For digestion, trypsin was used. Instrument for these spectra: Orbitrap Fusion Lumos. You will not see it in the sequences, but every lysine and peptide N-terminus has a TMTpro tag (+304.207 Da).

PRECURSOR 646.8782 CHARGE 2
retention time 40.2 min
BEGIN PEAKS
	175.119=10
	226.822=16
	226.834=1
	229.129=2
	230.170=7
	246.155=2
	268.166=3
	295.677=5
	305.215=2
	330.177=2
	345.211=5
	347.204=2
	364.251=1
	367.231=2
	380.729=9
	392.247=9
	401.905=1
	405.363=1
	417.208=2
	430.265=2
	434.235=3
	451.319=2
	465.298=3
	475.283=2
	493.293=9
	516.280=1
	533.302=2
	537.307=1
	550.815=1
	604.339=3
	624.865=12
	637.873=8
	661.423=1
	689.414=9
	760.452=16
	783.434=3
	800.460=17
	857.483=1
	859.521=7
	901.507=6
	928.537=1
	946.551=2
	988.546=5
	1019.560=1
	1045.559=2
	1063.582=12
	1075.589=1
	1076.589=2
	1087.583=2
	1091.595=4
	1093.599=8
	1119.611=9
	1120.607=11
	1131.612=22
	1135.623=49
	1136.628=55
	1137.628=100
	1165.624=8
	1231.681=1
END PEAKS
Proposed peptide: STPVAVSTAR
Confidence: confident, 99%
Modifications: only the fixed ones | Formula: C49[13C]7H98N14[15N]2O18 | Calculated monoisotopic mass: 1291.7421 Da | Precursor error: -0.2 ppm | Observed mass: 1291.742 Da | Residues whose order the peaks leave open: P3-V4
Ion assignments: [(800.460, "y8"), (760.452, "b5"), (175.119, "y1"), (493.293, "b2"), (392.247, "b1"), (689.414, "b4"), (637.873, "precursor-H2O 2+"), (859.521, "b6"), (901.507, "y9"), (434.235, "y4"), (604.339, "y6"), (783.434, "y8-NH3"), (465.298, "a2"), (268.166, "internal-PVA"), (229.129, "y2-NH3"), (330.177, "y3-NH3"), (533.302, "y5"), (417.208, "y4-NH3"), (475.283, "b2-H2O"), (305.215, "cleaved tag"), (946.551, "b7"), (246.155, "y2"), (367.231, "internal-PVAV"), (347.204, "y3"), (516.280, "y5-NH3"), (661.423, "a4"), (928.537, "b7-H2O"), (364.251, "a1")]